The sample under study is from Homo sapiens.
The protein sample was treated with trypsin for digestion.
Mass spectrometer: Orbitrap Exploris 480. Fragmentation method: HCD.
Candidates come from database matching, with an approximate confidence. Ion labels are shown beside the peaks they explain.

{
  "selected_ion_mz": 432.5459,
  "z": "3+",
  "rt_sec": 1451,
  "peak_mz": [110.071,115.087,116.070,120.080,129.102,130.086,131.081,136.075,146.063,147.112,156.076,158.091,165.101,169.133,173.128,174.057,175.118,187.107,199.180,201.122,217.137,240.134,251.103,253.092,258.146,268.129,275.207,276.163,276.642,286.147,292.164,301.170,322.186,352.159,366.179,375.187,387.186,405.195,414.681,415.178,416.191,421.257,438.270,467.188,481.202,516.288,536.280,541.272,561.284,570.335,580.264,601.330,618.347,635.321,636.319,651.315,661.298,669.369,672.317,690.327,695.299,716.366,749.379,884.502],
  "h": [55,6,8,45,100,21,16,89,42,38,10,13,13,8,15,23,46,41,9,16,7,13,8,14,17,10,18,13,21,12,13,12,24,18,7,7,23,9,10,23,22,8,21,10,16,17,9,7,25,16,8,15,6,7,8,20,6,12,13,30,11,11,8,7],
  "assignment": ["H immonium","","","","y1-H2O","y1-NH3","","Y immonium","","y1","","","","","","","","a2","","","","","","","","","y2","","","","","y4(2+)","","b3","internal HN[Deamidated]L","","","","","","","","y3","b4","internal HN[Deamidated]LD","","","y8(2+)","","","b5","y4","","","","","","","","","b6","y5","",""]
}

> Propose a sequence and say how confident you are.
DVHN[Deamidated]LDYYKK [0.99]

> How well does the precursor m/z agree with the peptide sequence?
Since the calculated m/z is 432.5471, the error works out to -2.7 ppm.

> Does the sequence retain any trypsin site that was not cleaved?
The sequence shows 1: after K9.

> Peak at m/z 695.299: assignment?
m/z 695.299 is labelled b6, which refers to the first 6 residues (DVHNLD), charge 1+.